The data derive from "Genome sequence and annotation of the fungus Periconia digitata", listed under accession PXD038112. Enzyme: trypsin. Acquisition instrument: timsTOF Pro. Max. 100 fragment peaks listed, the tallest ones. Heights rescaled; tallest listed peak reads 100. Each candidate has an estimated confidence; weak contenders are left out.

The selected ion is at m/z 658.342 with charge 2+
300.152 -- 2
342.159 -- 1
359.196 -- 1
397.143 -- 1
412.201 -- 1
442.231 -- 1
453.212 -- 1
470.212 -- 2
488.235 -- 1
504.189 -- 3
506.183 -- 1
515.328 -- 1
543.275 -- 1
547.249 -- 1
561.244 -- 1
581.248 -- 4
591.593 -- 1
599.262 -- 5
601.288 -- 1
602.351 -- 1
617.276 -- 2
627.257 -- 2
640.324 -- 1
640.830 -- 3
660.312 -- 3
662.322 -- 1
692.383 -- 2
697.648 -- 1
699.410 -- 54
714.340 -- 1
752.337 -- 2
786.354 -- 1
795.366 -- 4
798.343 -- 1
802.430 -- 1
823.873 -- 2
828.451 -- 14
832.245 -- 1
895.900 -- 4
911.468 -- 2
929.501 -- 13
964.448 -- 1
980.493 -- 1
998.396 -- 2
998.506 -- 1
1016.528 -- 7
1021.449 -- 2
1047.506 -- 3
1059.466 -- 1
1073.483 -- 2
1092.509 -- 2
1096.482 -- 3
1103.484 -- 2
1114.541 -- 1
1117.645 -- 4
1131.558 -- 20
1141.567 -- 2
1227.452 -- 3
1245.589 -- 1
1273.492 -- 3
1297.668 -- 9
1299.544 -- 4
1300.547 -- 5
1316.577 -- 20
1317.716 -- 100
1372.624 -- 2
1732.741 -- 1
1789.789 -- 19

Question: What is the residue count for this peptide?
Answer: 12 residues.

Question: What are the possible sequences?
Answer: AIDSTEPSQVIR
Probability: 0.99

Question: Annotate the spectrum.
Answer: b3+ (300.152) | b5+ (488.235) | y4+ (515.328) | b6-H2O+ (599.262) | y5+ (602.351) | b6+ (617.276) | y6+ (699.410) | y7+ (828.451) | y8+ (929.501) | y9-H2O+ (998.506) | y9+ (1016.528) | y10-NH3+ (1114.541) | y10+ (1131.558) | b11+ (1141.567)

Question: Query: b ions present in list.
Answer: b3, b5, b6 and b11.